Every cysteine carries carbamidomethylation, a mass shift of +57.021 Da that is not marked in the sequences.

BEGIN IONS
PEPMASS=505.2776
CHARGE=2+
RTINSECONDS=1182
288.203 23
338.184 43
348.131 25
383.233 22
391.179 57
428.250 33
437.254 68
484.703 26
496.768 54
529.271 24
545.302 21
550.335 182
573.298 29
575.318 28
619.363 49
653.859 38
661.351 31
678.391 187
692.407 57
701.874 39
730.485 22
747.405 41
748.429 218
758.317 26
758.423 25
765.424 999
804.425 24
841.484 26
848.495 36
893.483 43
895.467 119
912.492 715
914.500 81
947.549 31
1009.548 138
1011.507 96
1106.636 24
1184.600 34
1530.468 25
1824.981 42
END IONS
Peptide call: PFSQLVYR
Chance of being right: 99%
Chemical formula: C48H72N12O12
Calculated mass: 1008.5393 Da
Precursor error: +1.4 ppm
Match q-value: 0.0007
Termini: one end was not made by the enzyme
Peak assignments:
  765.42 y6
  912.49 y7
  678.39 y5
  550.34 y4
  1009.55 precursor
  895.47 y7-NH3
  437.25 y3
  496.77 precursor-NH3++
  338.18 y2
  747.41 y6-H2O
  428.25 int(SQLV)
  573.30 b5

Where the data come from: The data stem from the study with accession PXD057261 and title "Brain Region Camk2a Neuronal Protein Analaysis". This one is from Mus musculus. Recorded for this sample: extract: BONCAT-labelled protein enrichment (DBCO beads). Digestion protease: trypsin. Instrument = timsTOF Pro.